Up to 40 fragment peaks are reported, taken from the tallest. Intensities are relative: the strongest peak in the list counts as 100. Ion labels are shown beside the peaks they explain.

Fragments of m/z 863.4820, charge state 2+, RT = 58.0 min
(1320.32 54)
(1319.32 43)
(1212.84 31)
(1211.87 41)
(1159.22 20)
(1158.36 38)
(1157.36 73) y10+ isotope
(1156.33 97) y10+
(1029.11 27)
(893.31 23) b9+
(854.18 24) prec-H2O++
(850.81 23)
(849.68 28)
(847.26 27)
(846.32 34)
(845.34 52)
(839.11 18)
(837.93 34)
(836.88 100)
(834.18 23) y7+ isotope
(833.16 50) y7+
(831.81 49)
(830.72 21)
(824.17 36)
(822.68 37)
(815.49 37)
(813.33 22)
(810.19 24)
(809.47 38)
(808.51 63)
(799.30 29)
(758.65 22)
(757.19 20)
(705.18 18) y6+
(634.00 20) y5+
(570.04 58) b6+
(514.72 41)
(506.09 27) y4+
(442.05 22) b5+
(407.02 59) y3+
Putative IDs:
- AADLAQPLIQAQVPYK (0.90)
Chemical formula: C79H128N20O23; Precursor mass error: +1.9 ppm; Matched intensity: 33%; Cleavages seen: 7 of 15; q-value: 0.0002; Observed mass: 1724.949 Da

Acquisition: The proteins were cleaved with trypsin. Note that fragmentation was by CID. MS2 resolution: low (0.5 m/z tolerance).